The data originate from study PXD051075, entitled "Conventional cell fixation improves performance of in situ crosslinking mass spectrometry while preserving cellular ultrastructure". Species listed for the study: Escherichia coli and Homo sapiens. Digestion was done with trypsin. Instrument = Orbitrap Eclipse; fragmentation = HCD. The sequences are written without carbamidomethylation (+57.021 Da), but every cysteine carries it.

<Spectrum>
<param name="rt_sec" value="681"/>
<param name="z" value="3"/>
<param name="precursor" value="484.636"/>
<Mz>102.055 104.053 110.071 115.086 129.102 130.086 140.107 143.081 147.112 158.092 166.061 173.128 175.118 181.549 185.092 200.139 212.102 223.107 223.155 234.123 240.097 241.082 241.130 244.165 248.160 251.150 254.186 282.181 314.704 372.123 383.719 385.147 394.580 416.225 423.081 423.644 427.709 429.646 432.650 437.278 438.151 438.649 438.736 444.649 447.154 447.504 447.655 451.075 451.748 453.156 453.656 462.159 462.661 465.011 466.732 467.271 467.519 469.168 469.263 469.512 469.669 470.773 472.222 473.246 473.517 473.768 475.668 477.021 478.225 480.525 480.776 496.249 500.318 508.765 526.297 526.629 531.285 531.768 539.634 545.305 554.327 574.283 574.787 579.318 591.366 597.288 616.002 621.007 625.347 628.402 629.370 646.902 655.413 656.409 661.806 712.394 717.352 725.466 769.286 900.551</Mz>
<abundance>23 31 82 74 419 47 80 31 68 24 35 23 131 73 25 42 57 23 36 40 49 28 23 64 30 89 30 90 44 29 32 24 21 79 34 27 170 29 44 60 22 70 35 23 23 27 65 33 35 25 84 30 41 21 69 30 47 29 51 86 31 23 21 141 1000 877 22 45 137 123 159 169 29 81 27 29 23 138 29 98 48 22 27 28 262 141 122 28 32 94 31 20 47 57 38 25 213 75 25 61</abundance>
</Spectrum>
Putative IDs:
1. AAKPK(+56.03)SGKPK(+56.03)VTK - 0.30
2. AAKPKSGK(+56.03)PK(+56.03)VTK - 0.05
Measured neutral mass: 1450.886 Da
Matched peaks (first sequence):
129.102,y1-H2O
591.366,y10^2
628.402,y5
115.086,a2
147.112,y1
900.551,y8
437.278,y11^3
655.413,y11^2
130.086,y1-NH3
314.704,y5^2
143.081,b2
248.160,y2
394.580,y10^3
646.902,y11-NH3^2